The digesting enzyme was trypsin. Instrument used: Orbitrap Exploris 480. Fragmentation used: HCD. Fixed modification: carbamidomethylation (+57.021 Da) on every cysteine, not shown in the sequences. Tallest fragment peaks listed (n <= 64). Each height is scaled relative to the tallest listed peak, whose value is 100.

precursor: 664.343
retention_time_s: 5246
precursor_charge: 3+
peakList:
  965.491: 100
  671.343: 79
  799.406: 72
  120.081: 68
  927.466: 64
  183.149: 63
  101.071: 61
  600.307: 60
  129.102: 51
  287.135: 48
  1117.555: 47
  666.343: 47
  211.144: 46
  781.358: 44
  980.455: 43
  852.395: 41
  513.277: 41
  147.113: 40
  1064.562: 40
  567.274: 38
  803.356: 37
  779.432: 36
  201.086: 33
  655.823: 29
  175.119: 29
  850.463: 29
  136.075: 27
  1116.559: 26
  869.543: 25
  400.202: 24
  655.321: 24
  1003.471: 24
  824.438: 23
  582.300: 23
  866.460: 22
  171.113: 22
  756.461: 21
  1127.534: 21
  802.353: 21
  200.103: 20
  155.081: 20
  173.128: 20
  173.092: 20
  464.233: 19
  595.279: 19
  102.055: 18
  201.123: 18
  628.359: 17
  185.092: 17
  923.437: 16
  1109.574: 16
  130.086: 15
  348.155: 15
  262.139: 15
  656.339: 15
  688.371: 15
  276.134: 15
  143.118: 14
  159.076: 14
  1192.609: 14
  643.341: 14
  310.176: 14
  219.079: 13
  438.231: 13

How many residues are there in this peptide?
17 amino acid residues.

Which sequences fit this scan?
RQDISAQQVDALVEQYK [0.99]

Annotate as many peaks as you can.
y1	147.113
y2	310.176
y3	438.231
y4	567.274
y5	666.343
y6	779.432
y7	850.463
y8	965.491
y9	1064.562
y10	1192.609
b4	513.277
b5	600.307
b6	671.343
b7	799.406
b7 2+	400.202
b8	927.466
b8 2+	464.233
y1-H2O	129.102
y1-NH3	130.086
b5-H2O	582.300
int(SAQ)	287.135
Imm-Q	101.071
Imm-E	102.055
Imm-Y	136.075

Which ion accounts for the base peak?
The ion y8 gives the peak at m/z 965.491; it corresponds to the last 8 residues (DALVEQYK), charge 1+.